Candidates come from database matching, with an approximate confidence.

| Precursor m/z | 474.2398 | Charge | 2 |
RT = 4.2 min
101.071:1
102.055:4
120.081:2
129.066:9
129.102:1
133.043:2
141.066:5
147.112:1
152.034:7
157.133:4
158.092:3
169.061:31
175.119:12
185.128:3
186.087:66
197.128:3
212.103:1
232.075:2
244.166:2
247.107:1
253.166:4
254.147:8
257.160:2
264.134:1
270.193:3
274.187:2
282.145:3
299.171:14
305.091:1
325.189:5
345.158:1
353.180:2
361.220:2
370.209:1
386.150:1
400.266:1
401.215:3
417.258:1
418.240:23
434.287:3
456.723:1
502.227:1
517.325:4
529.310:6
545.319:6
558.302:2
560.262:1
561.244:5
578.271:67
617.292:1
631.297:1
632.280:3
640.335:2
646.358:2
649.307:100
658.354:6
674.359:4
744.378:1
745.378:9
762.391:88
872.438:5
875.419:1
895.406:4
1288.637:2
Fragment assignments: 175.119 = y1 +R | 274.187 = y2 +V | 361.220 = y3 +S | 418.240 = y4 +G | 578.271 = y5 +C[+57.0215] | 649.307 = y6 +A | 762.391 = y7 +L | 186.087 = b2 +GQ | 299.171 = b3 +L | 370.209 = b4 +A | 257.160 = y2-NH3 | 401.215 = y4-NH3 | 560.262 = y5-H2O | 561.244 = y5-NH3 | 631.297 = y6-H2O | 632.280 = y6-NH3 | 744.378 = y7-H2O | 872.438 = y8-H2O | 169.061 = b2-NH3 | 282.145 = b3-NH3 | 353.180 = b4-NH3 | 158.092 = a2 | 157.133 = int. LA-CO | 185.128 = int. LA | 232.075 = int. AC[+57.0215] | 305.091 = int. C[+57.0215]GS | 345.158 = int. LAC[+57.0215] | 101.071 = immonium Q | 133.043 = immonium C(cam)
Suggested sequence: GQLAC[+57.0215]GSVR 99%
Intensity explained: 80%
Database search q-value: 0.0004
Neutral mass: 946.465 Da
Order taken from the database: G1-Q2

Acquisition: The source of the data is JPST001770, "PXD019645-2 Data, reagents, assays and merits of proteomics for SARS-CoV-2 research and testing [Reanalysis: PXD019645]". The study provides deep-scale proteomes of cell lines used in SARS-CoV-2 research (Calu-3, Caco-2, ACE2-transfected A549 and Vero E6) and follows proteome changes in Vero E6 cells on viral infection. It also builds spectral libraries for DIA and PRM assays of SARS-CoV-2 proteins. Digestion enzyme: trypsin. Mass spectrometer: Orbitrap Fusion Lumos.